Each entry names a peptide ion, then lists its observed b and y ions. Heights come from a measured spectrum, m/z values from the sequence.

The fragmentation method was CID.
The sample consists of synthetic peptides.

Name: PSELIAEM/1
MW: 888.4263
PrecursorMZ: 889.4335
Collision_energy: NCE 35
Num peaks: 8
314.135 140 b_3
427.219 529 b_4
463.222 20 y_4
540.303 629 b_5
576.306 40 y_5
611.340 659 b_6
705.349 80 y_6
740.383 999 b_7

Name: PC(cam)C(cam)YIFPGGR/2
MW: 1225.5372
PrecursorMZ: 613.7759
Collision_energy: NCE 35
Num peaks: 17
258.091 280 b_2
289.162 50 y_3
323.687 30 y_6^2+
386.215 929 y_4
405.219 10 y_7^2+
418.121 280 b_3
485.234 70 y_8^2+
533.283 999 y_5
565.250 300 y_9^2+
581.185 340 b_4
646.367 470 y_6
694.269 350 b_5
809.430 470 y_7
841.337 380 b_6
938.390 30 b_7
969.461 869 y_8
1129.492 80 y_9

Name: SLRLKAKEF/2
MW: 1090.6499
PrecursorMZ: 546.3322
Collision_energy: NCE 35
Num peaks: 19
166.086 200 y_1
201.123 22 b_2
295.129 22 y_2
311.682 22 y_5^2+
335.224 22 b_6^2+
357.224 67 b_3
399.271 444 b_7^2+
423.224 111 y_3
446.274 222 y_7^2+
463.793 999 b_8^2+
470.309 44 b_4
494.261 155 y_4
598.404 155 b_5
622.356 22 y_5
669.441 111 b_6
735.440 67 y_6
797.536 289 b_7
891.541 44 y_7
926.578 200 b_8

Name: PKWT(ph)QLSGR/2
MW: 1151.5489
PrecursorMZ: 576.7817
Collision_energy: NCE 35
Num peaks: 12
226.155 120 b_2
232.140 10 y_2
297.128 20 b_4^2+
319.172 40 y_3
412.234 40 b_3
432.257 50 y_4
528.255 999 y_8^2+
560.315 110 y_5
721.307 10 b_5
741.329 10 y_6
834.391 20 b_6
927.408 50 y_7

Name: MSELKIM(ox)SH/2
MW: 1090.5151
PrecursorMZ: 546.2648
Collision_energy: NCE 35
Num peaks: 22
156.077 154 y_1
219.080 154 b_2
243.109 269 y_2
252.118 38 y_4^2+
316.165 77 y_5^2+
348.122 384 b_3
372.707 230 y_6^2+
390.144 230 y_3
425.214 154 b_7^2+
437.229 384 y_7^2+
461.206 461 b_4
468.730 192 b_8^2+
480.745 999 y_8^2+
503.228 999 y_4
589.301 154 b_5
631.323 768 y_5
702.385 230 b_6
744.407 768 y_6
849.421 230 b_7
873.450 346 y_7
936.453 423 b_8
960.482 307 y_8

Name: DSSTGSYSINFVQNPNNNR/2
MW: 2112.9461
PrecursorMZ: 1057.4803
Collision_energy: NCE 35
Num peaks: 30
403.205 30 y_3
517.248 40 y_4
535.199 10 b_6
614.300 999 y_5
698.263 40 b_7
728.343 929 y_6
785.295 30 b_8
790.384 20 y_13^2+
833.900 30 y_14^2+
856.402 769 y_7
862.411 200 y_15^2+
898.379 70 b_9
955.470 559 y_8
956.451 200 y_17^2+
999.967 70 y_18^2+
1012.422 80 b_10
1102.539 310 y_9
1159.490 150 b_11
1216.582 719 y_10
1258.559 200 b_12
1329.666 140 y_11
1386.617 230 b_13
1416.698 340 y_12
1500.660 370 b_14
1579.761 70 y_13
1666.793 20 y_14
1711.756 20 b_16
1723.815 20 y_15
1825.799 30 b_17
1939.842 30 b_18

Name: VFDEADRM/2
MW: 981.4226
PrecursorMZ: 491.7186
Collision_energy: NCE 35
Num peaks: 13
150.058 20 y_1
247.144 260 b_2
306.159 80 y_2
362.171 120 b_3
417.193 100 b_7^2+
421.186 100 y_3
442.184 70 y_7^2+
562.251 30 b_5
621.266 150 y_5
677.278 20 b_6
736.293 999 y_6
833.379 80 b_7
883.361 70 y_7